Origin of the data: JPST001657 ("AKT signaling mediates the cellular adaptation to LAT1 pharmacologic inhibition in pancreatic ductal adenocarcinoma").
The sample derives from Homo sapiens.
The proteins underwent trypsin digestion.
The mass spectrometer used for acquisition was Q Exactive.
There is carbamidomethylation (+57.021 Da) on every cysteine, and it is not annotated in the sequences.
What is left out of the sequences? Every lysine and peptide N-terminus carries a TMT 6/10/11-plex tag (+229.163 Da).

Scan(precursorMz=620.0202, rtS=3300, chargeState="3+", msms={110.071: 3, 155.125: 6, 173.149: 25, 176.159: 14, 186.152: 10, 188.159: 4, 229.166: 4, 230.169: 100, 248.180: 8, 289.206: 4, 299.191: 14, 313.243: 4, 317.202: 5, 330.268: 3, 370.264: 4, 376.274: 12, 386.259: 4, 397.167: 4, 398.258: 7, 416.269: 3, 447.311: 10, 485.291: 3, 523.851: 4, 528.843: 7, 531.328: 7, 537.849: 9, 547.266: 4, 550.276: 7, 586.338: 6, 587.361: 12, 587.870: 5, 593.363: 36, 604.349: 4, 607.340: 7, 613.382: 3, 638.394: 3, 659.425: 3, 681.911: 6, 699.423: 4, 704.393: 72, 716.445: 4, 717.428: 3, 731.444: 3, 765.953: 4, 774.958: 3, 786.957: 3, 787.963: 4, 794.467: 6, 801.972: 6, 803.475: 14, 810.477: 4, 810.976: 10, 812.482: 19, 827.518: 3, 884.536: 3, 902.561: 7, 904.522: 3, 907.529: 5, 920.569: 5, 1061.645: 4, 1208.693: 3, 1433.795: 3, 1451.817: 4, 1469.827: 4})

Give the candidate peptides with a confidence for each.
S[Phospho]VSTLKPCAK, probability 85%; alternatively SVS[Phospho]TLKPCAK, probability 15%

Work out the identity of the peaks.
376.27,y(1)
447.31,y(2)
607.34,y(3)
704.39,y(4)
1061.65,y(5)
531.33,y(5)(2+)
587.87,y(6)(2+)
638.39,y(7)(2+)
681.91,y(8)(2+)
731.44,y(9)(2+)
397.17,b(1)
398.26,b(2)-H3PO4
485.29,b(3)-H3PO4
586.34,b(4)-H3PO4
699.42,b(5)-H3PO4
528.84,b(6)-H3PO4(2+)
587.36,precursor-H3PO4(3+)
659.43,internal STLK
230.17,intact tag

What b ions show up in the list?
b1.

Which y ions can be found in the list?
y1, y2, y3, y4, y5, y6, y7, y8 and y9.